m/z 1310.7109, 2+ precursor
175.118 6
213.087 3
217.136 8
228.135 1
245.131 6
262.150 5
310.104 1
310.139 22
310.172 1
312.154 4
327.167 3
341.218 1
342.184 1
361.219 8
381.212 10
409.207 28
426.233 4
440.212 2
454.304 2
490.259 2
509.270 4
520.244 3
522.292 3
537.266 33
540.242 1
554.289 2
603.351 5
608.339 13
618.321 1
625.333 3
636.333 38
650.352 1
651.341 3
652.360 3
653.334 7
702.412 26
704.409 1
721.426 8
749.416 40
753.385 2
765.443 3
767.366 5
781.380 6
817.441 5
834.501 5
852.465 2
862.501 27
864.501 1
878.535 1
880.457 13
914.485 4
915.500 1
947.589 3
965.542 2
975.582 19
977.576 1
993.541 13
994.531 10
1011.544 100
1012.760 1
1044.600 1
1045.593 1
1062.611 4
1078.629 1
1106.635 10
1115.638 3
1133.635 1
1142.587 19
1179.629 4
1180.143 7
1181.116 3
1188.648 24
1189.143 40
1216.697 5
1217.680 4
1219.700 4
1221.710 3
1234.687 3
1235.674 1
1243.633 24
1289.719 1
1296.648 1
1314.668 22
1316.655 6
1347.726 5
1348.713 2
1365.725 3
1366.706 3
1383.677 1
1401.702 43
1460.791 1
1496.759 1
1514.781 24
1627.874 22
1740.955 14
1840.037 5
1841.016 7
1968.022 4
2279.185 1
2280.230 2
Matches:
- MLPPDVQVILLSATMPPDVLEVSR	99%
Mods: none | Calculated monoisotopic mass: 2619.4016 Da | Precursor mass error: +2.2 ppm | Share of listed intensity explained: 74% | Backbone bonds with an ion: 20 of 23 | Precursor neutral mass: 2619.407 Da
Fragment annotation:
175.118  y_1
213.087  internal PD
217.136  a_2
228.135  internal VQ
245.131  b_2
262.150  y_2
310.139  internal PPD
312.154  internal PDV
341.218  internal QVI
342.184  b_3
361.219  y_3
409.207  internal PPDV
440.212  internal PDVQ
454.304  internal QVIL
490.259  y_4
522.292  internal PPDVL
537.266  internal PPDVQ
603.351  y_5
625.333  a_6
636.333  internal PPDVQV
652.360  internal PDVQVI
653.334  b_6
702.412  y_6
781.380  b_7
817.441  y_7
852.465  a_8
880.457  b_8
914.485  y_8
965.542  a_9
993.541  b_9
994.531  y_9-NH3
1011.544  y_9
1078.629  a_10
1106.635  b_10
1142.587  y_10
1179.629  y_22-H2O²⁺
1180.143  y_22-NH3²⁺
1188.648  y_22²⁺
1189.143  y_22²⁺ 13C
1219.700  b_11
1243.633  y_11
1289.719  b_12-NH3
1296.648  y_12-H2O
1314.668  y_12
1383.677  y_13-H2O
1401.702  y_13
1496.759  y_14-H2O
1514.781  y_14
1627.874  y_15
1740.955  y_16
1840.037  y_17

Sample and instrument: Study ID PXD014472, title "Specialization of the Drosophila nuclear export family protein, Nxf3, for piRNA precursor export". The sample derives from Drosophila melanogaster. The study asks how piRNA precursors from dual-strand clusters in Drosophila ovaries are exported from the nucleus, and identifies Bootlegger and Nxf3 as required factors. Nxf3 was immunoprecipitated from wild-type ovaries and its co-purifying proteins were identified by mass spectrometry. Sample conditions: strain: w1118; material: ovary; genotype: wild type (control); time: 3-5 days old; treatment: Nxf3 immunoprecipitation; extract: anti-Nxf3 immunoprecipitate, on-bead trypsin digest. Peptides were produced with trypsin as the protease. Acquisition: HCD on Q Exactive HF.